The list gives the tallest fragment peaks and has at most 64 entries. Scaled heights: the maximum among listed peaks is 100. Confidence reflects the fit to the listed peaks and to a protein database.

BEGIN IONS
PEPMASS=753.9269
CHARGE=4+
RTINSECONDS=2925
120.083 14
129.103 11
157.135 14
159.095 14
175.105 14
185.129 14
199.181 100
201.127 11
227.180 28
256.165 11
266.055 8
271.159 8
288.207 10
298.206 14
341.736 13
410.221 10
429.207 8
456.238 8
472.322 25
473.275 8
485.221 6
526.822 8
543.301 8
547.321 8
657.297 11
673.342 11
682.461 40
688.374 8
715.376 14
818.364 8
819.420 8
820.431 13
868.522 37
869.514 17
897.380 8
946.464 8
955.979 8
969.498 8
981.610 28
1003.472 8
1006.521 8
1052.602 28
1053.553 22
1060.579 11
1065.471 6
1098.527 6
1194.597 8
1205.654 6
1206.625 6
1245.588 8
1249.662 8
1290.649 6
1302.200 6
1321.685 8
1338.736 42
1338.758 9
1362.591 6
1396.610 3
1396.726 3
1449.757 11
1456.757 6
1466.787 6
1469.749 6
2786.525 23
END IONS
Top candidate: LIAIALGLEKDFFDKPEMLGEPIAILR
Certainty: high
Alternative assignments: none
Mods: none
Chemical formula: C141H230N32O38S
Calculated mass: 3011.6770 Da
Explained intensity: 40%
Backbone bonds with an ion: 7 of 26
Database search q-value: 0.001
Measured neutral mass: 3011.678 Da
Order taken from the database: A3-K15, P16-M18, G20-E21, P22-I23, A24-I25, L26-R27
Annotated peaks:
120.083: imm. F
199.181: a2
256.165: internal AIA
288.207: y2
341.736: y6 2+
472.322: y4
682.461: y6
868.522: y8
981.610: y9
1205.654: b22-H2O 2+
1338.736: y12
2786.525: y25

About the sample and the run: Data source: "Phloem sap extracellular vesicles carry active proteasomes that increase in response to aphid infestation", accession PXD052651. The sample derives from Cucumis melo var. momordica. Sample conditions: material: phloem sap extracellular vesicles. Digested with trypsin. Instrument: TripleTOF 5600.